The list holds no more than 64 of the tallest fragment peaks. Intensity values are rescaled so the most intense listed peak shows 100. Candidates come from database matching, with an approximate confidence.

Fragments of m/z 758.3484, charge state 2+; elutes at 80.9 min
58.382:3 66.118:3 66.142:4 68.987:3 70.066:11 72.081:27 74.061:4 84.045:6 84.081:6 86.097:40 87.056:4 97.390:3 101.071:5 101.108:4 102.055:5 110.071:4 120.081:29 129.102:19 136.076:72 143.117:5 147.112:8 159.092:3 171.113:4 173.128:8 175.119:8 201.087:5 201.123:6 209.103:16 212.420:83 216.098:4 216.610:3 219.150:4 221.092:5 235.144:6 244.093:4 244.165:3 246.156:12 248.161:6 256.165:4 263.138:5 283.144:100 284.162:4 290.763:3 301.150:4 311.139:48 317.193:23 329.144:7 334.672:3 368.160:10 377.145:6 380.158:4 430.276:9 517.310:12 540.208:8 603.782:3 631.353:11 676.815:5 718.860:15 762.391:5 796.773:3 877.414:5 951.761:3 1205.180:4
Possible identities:
* YFGGDVDMNSIAAR - 0.99
Molecular formula: C65H98N18O22S
Calculated mass: 1514.6824 Da
Mass error: -0.1 ppm
Intensity explained: 61%
Taxon: Cryptococcus neoformans
Measured neutral mass: 1514.682 Da
Peak assignments:
58.382 3 n/a
66.118 3 n/a
66.142 4 n/a
68.987 3 n/a
70.066 11 n/a
72.081 27 immonium V
74.061 4 n/a
84.045 6 n/a
84.081 6 n/a
86.097 40 immonium L/I
87.056 4 immonium N
97.390 3 n/a
101.071 5 n/a
101.108 4 n/a
102.055 5 n/a
110.071 4 n/a
120.081 29 immonium F
129.102 19 n/a
136.076 72 immonium Y
143.117 5 n/a
147.112 8 n/a
159.092 3 n/a
171.113 4 n/a
173.128 8 internal SI-CO
175.119 8 y1
201.087 5 n/a
201.123 6 internal SI
209.103 16 n/a
212.420 83 n/a
216.098 4 n/a
216.610 3 n/a
219.150 4 n/a
221.092 5 n/a
235.144 6 n/a
244.093 4 n/a
244.165 3 n/a
246.156 12 y2
248.161 6 n/a
256.165 4 internal IAA
263.138 5 n/a
283.144 100 a2
284.162 4 n/a
290.763 3 n/a
301.150 4 n/a
311.139 48 b2
317.193 23 y3
329.144 7 internal GGDV
334.672 3 n/a
368.160 10 b3
377.145 6 internal FGGD
380.158 4 n/a
430.276 9 y4
517.310 12 y5
540.208 8 b5
603.782 3 n/a
631.353 11 y6
676.815 5 y13++
718.860 15 n/a
762.391 5 y7
796.773 3 n/a
877.414 5 y8
951.761 3 n/a
1205.180 4 n/a

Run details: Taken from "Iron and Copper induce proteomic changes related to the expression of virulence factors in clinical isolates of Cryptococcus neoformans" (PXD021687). Organism: Cryptococcus neoformans VNI. Recorded for this sample: strain: clinical isolate 2807 (VNI); material: cytoplasmic protein extract of yeast cells; medium: minimal medium. Digestion enzyme: trypsin. Instrument used: Q Exactive HF.